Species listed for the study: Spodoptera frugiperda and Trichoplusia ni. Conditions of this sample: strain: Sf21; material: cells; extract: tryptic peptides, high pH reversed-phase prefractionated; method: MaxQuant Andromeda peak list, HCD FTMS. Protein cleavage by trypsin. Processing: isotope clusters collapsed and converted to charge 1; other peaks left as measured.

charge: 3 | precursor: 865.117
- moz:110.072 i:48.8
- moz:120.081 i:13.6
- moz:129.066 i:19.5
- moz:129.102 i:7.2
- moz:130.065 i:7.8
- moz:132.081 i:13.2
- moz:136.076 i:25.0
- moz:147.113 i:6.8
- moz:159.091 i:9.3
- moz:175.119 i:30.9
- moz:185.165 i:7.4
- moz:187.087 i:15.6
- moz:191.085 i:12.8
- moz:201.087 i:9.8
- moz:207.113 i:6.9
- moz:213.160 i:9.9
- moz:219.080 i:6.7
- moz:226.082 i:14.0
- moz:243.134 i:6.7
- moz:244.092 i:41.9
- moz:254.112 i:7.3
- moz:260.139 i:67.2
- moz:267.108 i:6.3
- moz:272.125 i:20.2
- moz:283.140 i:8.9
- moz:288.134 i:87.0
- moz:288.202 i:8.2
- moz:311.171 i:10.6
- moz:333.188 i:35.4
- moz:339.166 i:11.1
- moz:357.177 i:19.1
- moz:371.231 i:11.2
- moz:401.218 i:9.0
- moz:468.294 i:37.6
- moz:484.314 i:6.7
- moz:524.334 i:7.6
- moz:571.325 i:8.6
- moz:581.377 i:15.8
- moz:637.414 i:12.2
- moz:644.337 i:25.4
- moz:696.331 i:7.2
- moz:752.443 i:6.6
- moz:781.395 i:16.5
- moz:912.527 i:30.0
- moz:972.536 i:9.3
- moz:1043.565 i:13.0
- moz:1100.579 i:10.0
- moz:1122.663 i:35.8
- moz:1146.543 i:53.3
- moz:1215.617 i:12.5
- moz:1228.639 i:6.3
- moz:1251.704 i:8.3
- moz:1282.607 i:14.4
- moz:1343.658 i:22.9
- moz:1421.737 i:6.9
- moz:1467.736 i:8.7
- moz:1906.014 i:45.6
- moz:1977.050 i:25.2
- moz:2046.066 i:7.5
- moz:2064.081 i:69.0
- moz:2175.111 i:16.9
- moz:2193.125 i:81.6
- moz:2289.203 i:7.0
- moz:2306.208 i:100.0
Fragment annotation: y1 +R 175.119, y3 +SA 333.188, y6 +PVD 644.337, y7 +H 781.395, y13 1421.737, y18 1906.014, y19 +A 1977.050, y20 +S 2064.081, y21 +E 2193.125, y22 +L 2306.208, b2 +TW 288.134, b3 +L 401.218, y20-H2O 2046.066, y21-H2O 2175.111, a2 260.139, int(AG) 129.066, int(LE) 243.134, int(EH) 267.108, immonium H 110.072, immonium W 159.091
Candidate: TWLESAGSALRPSLLTEHPVDSAR, 0.90
PTMs: none | Elemental formula: C113H181N33O37 | Theoretical neutral mass: 2592.3296 Da | Share of listed intensity explained: 53% | Bonds covered: 10 of 23 | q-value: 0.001 | Precursor neutral mass: 2592.329 Da